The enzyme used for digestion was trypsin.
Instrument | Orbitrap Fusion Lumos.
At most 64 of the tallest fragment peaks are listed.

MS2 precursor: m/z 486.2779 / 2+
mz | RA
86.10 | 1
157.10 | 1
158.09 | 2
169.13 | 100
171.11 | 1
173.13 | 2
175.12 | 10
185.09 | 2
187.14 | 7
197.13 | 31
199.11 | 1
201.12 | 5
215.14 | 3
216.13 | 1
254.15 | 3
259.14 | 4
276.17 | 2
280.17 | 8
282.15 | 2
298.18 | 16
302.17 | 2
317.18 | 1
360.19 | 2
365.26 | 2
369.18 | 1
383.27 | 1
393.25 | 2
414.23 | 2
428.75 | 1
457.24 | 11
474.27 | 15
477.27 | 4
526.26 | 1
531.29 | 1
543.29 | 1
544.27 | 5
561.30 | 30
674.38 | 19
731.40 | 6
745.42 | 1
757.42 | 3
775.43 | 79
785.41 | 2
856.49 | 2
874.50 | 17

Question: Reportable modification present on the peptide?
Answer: No, there is none to report.

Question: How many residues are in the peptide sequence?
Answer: Number of residues: 9.

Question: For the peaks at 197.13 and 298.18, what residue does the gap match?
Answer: The observed gap, 101.05, agrees with the residue mass of threonine (T), 101.05.

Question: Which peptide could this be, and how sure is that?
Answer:
1. PVTISPTTR (prob. 99%)

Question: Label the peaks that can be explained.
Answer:
86.10 imm(L/I)
157.10 int. SP-CO
158.09 y1-NH3
169.13 a2
171.11 int. PT-CO
173.13 int. VT-CO
175.12 y1
185.09 int. SP
187.14 int. TI-CO
197.13 b2
199.11 int. PT
201.12 int. VT
215.14 int. TI
259.14 y2-NH3
276.17 y2
280.17 b3-H2O
298.18 b3
302.17 int. TIS
360.19 y3-NH3
393.25 b4-H2O
428.75 y8-H2O 2+
457.24 y4-NH3
474.27 y4
477.27 parent-H2O 2+
543.29 y5-H2O
544.27 y5-NH3
561.30 y5
674.38 y6
757.42 y7-H2O
775.43 y7
856.49 y8-H2O
874.50 y8

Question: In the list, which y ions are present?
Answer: y1, y2, y4, y5, y6, y7 and y8.

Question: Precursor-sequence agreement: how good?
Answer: Expected m/z 486.2796; deviation -3.6 ppm.